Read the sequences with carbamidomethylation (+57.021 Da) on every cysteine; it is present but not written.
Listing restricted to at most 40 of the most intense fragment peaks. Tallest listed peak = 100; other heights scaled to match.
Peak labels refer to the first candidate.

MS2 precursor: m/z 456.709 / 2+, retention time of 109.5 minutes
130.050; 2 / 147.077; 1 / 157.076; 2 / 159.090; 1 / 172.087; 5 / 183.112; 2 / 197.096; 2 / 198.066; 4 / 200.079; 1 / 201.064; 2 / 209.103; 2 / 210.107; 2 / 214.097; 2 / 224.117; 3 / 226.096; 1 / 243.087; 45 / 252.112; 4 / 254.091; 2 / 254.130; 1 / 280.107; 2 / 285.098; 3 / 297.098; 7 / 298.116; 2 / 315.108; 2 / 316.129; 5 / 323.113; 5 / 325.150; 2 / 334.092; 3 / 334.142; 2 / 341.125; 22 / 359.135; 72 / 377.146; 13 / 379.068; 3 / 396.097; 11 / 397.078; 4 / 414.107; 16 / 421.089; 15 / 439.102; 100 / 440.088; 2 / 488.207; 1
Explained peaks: nothing assigned
Putative peptide: no peptide assigned
Precursor neutral mass: 911.403 Da

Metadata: Digested with trypsin. Instrument of acquisition: TripleTOF 5600.